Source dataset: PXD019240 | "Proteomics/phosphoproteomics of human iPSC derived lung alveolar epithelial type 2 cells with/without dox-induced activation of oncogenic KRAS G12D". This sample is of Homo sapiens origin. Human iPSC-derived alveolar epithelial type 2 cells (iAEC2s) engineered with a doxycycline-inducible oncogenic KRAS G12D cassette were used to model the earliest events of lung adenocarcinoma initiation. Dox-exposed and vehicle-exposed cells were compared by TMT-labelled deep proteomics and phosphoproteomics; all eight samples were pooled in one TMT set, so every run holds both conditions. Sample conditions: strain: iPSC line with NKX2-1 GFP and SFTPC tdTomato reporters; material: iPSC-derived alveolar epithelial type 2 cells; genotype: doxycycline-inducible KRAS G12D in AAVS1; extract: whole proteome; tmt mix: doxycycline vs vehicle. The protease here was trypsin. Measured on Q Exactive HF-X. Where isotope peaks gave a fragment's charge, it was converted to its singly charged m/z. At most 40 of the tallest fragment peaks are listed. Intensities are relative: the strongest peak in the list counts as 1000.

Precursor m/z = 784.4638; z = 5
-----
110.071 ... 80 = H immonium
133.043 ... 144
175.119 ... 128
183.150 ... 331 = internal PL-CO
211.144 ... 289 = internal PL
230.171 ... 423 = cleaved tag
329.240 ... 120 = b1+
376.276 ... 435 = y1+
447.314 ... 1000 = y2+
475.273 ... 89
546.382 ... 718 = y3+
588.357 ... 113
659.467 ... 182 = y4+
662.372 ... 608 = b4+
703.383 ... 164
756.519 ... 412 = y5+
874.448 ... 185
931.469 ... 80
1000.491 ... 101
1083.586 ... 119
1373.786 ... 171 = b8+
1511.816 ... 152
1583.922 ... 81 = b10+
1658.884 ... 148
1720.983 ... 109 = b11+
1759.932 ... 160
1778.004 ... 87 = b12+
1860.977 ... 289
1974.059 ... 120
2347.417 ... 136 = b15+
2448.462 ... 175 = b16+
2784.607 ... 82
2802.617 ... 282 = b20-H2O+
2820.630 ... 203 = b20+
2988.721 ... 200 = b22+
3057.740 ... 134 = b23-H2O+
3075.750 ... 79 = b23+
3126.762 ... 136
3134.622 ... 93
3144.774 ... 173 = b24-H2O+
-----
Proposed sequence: (tmt)-VAFDPEQK(tmt)PLHGVLK(tmt)TPTSSPASSPLVAK(tmt), near certain
Modified residues: a TMT 6/10/11-plex tag on the N-terminus, a TMT 6/10/11-plex tag on K8, a TMT 6/10/11-plex tag on K15 and a TMT 6/10/11-plex tag on K29
Precursor mass error: +0.6 ppm
Cleavages seen: 16 of 28
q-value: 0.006
From protein: Ribosomal RNA processing protein 1 homolog B (RRP1B, Q14684)
Precursor neutral mass: 3917.283 Da